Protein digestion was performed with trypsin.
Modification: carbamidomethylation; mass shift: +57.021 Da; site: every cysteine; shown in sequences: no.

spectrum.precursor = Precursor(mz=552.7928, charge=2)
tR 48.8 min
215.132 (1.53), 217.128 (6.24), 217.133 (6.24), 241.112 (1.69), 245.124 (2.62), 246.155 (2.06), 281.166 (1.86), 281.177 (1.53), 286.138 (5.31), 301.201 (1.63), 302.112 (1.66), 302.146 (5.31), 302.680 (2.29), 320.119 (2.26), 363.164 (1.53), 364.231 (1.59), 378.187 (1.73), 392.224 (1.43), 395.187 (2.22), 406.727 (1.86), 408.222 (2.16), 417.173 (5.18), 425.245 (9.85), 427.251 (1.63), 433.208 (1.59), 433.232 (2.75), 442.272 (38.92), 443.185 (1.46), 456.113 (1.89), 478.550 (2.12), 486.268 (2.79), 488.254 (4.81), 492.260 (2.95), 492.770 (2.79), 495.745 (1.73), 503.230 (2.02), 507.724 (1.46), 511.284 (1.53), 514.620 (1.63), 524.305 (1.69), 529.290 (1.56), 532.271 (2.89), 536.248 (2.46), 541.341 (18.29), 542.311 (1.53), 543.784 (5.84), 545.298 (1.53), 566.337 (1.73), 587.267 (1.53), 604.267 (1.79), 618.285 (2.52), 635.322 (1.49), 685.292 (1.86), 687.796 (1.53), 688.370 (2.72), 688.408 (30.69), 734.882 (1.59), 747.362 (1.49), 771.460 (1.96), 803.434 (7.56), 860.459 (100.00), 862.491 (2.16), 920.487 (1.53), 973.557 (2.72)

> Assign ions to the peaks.
246.155: y2 +AR
442.272: y4 +PV
541.341: y5 +V
688.408: y6 +F
803.434: y7 +D
860.459: y8 +G
302.146: b3 +MIG
417.173: b4 +D
425.245: y4-NH3
524.305: y5-NH3
217.133: a2
543.784: prec-H2O++
286.138: internal-IGD
320.119: internal-GDF

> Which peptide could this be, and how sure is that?
1. MIGDFVPVAR	firm

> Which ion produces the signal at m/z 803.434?
The m/z 803.434 peak is y7, meaning the last 7 residues (DFVPVAR), charge 1+.

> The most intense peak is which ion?
Identity of m/z 860.459: y8 - the last 8 residues (GDFVPVAR), charge 1+.

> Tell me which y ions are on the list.
y2, y4, y5, y6, y7 and y8.